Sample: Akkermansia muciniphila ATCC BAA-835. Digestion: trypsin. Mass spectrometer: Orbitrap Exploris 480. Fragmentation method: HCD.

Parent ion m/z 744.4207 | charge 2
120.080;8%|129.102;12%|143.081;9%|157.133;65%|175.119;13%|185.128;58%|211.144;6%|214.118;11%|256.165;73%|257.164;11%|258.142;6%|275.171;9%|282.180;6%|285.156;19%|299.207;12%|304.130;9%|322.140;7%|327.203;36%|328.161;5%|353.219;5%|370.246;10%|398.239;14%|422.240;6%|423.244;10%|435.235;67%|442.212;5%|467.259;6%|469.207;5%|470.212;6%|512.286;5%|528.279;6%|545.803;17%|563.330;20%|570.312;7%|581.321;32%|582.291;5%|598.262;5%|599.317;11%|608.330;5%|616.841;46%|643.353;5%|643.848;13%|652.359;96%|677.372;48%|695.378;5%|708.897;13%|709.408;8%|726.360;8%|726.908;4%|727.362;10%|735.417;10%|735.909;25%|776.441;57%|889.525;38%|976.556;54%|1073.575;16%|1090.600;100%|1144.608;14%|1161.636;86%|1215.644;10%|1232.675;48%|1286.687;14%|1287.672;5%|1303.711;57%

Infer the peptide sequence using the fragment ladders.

Precursor at m/z 744.4207 and 2+, hence neutral mass 1486.827 Da.

Take water plus a proton (19.018) as the start and read the y series from the C-terminus:
y1 175.119: +156.101 = R
y3 435.235: +260.116 = possibly L/I + M(+15.99), or P + Y (order not shown)
y4 563.330: +128.095 = K
y5 677.372: +114.042 = N
y6 776.441: +99.069 = V
y7 889.525: +113.084 = L/I
y8 976.556: +87.031 = S
y9 1090.600: +114.044 = N
y10 1161.636: +71.036 = A
y11 1232.675: +71.039 = A
y12 1303.711: +71.036 = A
Delta (MH+ - last y): 184.12 = possibly A + L/I (order not shown)

Start at 1.007 (a proton) and follow the b series from the N-terminus:
b2 185.128: +184.121 = possibly A + L/I (order not shown)
b3 256.165: +71.037 = A
b4 327.203: +71.038 = A
b5 398.239: +71.036 = A
b6 512.286: +114.047 = N
b7 599.317: +87.031 = S

Together the steps give <184.121>AAANSLVNK<260.116>R, with each open stretch written as its mass. L stands for leucine or isoleucine, which have the same mass.

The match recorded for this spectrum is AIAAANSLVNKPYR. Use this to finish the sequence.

AI weighs 184.121, for the gap of 184.121.
PY weighs 260.116, for the gap of 260.116.
The whole peptide comes to 1486.826 Da, against 1486.827 measured.

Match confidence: 99%
Peak annotations: {"int AA": 143.081, "a2": 157.133, "y1": 175.119, "b2": 185.128, "int VN": 214.118, "b3": 256.165, "a4": 299.207, "b4": 327.203, "int AAAN": 328.161, "a5": 370.246, "b5": 398.239, "y3": 435.235, "b6": 512.286, "y9++": 545.803, "y4": 563.330, "y10++": 581.321, "b7-NH3": 582.291, "b7": 599.317, "y11-NH3++": 608.330, "y11++": 616.841, "y12-H2O++": 643.353, "y12-NH3++": 643.848, "y12++": 652.359, "y5": 677.372, "b8-NH3": 695.378, "y13++": 708.897, "prec-H2O++": 735.417, "prec-NH3++": 735.909, "y6": 776.441, "y7": 889.525, "y8": 976.556, "y9-NH3": 1073.575, "y9": 1090.600, "y10-NH3": 1144.608, "y10": 1161.636, "y11-NH3": 1215.644, "y11": 1232.675, "y12-NH3": 1286.687, "y12": 1303.711}